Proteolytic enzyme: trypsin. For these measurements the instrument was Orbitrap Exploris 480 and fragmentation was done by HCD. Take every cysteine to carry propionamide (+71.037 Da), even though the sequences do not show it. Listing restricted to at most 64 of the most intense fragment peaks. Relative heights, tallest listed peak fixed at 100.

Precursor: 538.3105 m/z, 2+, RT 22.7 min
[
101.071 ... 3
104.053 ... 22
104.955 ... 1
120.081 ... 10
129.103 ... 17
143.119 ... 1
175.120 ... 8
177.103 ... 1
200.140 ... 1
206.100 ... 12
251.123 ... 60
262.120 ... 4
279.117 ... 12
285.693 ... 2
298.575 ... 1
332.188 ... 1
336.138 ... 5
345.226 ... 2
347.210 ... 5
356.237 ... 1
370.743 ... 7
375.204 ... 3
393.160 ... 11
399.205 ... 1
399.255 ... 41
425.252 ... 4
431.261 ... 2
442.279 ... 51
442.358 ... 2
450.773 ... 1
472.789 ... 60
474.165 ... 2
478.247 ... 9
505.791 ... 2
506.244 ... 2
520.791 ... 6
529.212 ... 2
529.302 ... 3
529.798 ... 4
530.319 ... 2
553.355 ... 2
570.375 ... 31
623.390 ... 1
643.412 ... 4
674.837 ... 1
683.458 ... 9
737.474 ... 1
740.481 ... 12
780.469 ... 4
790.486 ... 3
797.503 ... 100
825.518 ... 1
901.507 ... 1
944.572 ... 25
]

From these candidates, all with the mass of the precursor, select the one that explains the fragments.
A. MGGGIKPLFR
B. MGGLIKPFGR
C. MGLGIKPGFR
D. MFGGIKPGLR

D. b and y ions matched in the spectrum: 4 for A, 4 for B, 4 for C and 17 for D.

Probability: 99%
Fragment ions: y1 = 175.120 | y3 = 345.226 | y4 = 442.279 | y5 = 570.375 | y5^2 = 285.693 | y6 = 683.458 | y7 = 740.481 | y7^2 = 370.743 | y8 = 797.503 | y8^2 = 399.255 | y9 = 944.572 | y9^2 = 472.789 | b2 = 279.117 | b3 = 336.138 | b4 = 393.160 | b5 = 506.244 | b9 = 901.507 | y4-17 = 425.252 | y8-17 = 780.469 | a2 = 251.123 | a5 = 478.247 | precursor-18^2 = 529.302 | precursor-17^2 = 529.798 | internal FGG = 262.120 | internal FGGI = 375.204 | imm. M = 104.053 | imm. F = 120.081